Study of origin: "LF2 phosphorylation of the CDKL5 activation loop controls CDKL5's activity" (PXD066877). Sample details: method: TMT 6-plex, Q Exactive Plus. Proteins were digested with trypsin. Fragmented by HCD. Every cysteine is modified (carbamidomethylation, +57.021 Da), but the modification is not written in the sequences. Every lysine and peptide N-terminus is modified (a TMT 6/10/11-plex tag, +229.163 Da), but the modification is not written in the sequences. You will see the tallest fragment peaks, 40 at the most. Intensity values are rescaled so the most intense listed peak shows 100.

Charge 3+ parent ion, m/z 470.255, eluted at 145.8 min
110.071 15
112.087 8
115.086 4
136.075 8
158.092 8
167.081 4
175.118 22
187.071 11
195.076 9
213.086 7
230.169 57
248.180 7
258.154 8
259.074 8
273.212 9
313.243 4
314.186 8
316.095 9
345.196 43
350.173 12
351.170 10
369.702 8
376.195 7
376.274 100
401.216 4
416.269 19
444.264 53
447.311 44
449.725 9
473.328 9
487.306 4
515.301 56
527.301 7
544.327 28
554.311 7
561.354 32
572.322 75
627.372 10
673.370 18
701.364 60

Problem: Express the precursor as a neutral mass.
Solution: 1407.743 Da = 3 × (m/z − 1.00728).

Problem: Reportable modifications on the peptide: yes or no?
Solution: Yes, record oxidation on M6.

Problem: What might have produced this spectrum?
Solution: DVAGEM[+15.9949]NAK, 99%

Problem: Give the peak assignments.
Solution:
y1	376.274
b4	572.322
b5	701.364
intact tag	230.169
b3	515.301
b2	444.264
y2	447.311
b1	345.196
y3	561.354
y3-17	544.327
a2	416.269
a5	673.370
GE internal	187.071
b4-18	554.311
a3	487.306

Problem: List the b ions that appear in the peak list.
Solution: b1, b2, b3, b4 and b5.

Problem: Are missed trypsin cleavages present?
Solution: None present.

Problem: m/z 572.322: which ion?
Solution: The identity of the m/z 572.322 peak is b4: the first 4 residues (DVAG), charge 1+.

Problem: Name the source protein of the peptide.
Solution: Flagellar associated protein (FAP213, A0ABF7PHG4), residues 74 to 82 (shared; other genes: 1).